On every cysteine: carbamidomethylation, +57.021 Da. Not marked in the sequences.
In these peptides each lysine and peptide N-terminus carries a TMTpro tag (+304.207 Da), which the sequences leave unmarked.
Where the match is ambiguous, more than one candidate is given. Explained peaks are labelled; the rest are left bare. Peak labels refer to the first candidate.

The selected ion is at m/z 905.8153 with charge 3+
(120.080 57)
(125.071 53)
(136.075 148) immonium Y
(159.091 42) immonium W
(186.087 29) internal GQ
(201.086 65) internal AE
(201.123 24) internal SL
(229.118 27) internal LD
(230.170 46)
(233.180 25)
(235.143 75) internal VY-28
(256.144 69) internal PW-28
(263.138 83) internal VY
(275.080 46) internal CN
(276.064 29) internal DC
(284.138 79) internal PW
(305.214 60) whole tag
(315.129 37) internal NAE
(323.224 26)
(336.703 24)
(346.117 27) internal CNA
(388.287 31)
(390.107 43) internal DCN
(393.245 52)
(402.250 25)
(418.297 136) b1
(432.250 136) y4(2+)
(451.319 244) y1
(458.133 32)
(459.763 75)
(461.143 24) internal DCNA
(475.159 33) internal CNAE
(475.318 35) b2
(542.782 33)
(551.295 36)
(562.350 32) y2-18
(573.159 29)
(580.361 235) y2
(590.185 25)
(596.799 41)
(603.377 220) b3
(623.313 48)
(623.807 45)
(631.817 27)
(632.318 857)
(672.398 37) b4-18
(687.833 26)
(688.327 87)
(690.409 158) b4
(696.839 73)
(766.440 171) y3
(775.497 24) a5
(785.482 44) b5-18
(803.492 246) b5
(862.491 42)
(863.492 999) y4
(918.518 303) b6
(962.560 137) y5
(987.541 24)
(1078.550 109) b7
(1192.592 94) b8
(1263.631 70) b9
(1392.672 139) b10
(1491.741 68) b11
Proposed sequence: LGQSLDCNAEVYVVPWEK, very high
Elemental formula: C110[13C]14H193N25[15N]4O36S
Protein's organism: Homo sapiens
Precursor neutral mass: 2714.424 Da
Residues the ladder does not order: Y12-V13

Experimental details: Organism: Homo sapiens. Peptides were produced with trypsin as the protease. Measured on Orbitrap Exploris 480 (HCD).